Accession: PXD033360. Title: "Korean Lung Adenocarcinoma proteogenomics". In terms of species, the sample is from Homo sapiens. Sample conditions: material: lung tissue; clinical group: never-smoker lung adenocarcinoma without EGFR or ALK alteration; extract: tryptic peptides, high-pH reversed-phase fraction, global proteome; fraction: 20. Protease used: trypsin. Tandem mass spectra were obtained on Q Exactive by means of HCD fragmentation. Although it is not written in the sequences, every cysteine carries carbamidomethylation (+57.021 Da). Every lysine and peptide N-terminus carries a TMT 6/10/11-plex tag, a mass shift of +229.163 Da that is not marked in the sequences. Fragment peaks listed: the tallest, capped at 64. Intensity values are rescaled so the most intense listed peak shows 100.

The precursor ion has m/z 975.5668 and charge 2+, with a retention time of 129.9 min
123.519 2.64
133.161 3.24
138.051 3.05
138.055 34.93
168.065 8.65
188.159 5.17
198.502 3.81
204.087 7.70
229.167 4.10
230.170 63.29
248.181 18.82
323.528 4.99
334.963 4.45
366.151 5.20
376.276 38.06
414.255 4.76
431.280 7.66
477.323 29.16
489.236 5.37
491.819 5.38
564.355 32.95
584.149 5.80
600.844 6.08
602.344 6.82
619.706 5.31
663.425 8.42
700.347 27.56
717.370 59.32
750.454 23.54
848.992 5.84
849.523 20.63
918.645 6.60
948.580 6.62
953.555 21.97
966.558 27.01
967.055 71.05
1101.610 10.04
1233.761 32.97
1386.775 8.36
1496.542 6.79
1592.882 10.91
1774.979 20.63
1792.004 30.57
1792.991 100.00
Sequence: SREDLTAVVSVSTK (secure)
Monoisotopic mass: 1949.1199 Da
Intensity explained: 57%
Bond coverage: 8 of 13
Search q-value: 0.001
From protein: Tight junction protein 2 (TJP2, Q9UDY2)
Observed mass: 1949.119 Da
Assignments:
- 230.170: cleaved tag
- 376.276: y_1
- 477.323: y_2
- 564.355: y_3
- 600.844: b_9^2+
- 602.344: b_3
- 663.425: y_4
- 700.347: b_4-NH3
- 717.370: b_4
- 750.454: y_5
- 849.523: y_6
- 966.558: precursor-H2O^2+
- 967.055: precursor-NH3^2+
- 1101.610: b_8
- 1233.761: y_10
- 1386.775: b_11